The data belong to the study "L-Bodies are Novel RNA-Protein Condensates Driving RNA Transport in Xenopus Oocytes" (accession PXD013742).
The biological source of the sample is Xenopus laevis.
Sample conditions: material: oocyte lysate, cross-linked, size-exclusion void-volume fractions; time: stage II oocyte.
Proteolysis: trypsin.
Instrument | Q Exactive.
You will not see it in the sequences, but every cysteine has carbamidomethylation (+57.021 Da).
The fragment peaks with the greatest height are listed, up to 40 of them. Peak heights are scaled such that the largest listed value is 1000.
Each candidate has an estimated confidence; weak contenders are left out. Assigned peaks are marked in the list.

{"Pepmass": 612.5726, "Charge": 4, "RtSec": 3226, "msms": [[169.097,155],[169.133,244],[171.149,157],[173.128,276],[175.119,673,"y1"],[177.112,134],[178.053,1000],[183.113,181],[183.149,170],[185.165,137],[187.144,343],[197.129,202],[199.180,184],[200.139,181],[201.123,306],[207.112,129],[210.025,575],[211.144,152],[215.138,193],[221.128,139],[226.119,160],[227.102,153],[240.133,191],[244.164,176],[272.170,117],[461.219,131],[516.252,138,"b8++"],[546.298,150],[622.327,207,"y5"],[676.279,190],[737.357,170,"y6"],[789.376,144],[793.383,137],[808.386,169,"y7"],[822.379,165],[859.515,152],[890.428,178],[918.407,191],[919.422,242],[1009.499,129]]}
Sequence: MRCKEVQVIPWVLADSNFVR (confidence 0.90)
Mods: only the fixed ones
Theoretical neutral mass: 2446.2613 Da
Matched intensity: 15%
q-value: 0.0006
Precursor neutral mass: 2446.261 Da
Order not fixed by the main ion series: M1-V8, I9-L13, S16-V19